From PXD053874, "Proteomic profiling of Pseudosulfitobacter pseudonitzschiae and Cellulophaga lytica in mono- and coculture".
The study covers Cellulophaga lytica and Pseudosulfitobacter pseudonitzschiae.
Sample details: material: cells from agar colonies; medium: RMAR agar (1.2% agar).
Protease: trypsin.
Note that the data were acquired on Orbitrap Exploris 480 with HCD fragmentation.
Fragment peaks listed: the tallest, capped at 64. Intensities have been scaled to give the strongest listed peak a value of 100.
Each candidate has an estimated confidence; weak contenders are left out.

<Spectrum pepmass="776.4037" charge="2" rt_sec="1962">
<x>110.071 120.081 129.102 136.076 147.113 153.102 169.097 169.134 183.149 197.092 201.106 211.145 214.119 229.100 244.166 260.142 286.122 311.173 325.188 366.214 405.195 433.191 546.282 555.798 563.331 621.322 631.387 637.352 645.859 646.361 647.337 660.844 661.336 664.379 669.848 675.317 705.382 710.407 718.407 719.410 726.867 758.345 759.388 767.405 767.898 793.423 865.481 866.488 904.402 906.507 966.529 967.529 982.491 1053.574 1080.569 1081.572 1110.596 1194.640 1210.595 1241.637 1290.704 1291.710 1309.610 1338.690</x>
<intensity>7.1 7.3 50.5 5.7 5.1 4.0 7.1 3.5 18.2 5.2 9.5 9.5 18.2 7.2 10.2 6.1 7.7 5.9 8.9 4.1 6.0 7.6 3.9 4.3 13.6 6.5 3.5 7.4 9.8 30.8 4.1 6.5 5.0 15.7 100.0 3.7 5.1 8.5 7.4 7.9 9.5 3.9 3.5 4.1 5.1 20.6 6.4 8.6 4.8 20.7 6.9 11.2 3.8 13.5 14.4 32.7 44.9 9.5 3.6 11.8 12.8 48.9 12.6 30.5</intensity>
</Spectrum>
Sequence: VNPMGFLETPYRK, very strong, 99%
Mods: none
Molecular formula: C71H110N18O19S
Precursor mass error: +0.8 ppm
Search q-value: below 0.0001
Protein's organism: Cellulophaga lytica
Residues whose order the peaks leave open: P10-R12
Fragment ions:
  669.85 y11++
  129.10 y1-H2O
  1110.60 y9
  1338.69 y11
  906.51 y7
  793.42 y6
  214.12 b2
  664.38 y5
  563.33 y4
  1053.57 y8
  1241.64 y10
  726.87 y12++
  201.11 int(PM-CO)
  286.12 int(PMG)
  433.19 int(PMGF)
  120.08 F immonium
  229.10 int(PM)
  660.84 y11-H2O++
  621.32 y10++
  311.17 b3
  136.08 Y immonium
  197.09 b2-NH3
  147.11 y1
  767.90 prec-NH3++
  661.34 y11-NH3++
  555.80 y9++
  767.41 prec-H2O++
  675.32 int(PMGFLE)
  759.39 b7
Likely interfering peptide: MKPINTFTSELLR [z=2] - b2 260.14, y6 718.41, y7 865.48, y8 966.53, y9 1080.57, y11 1290.70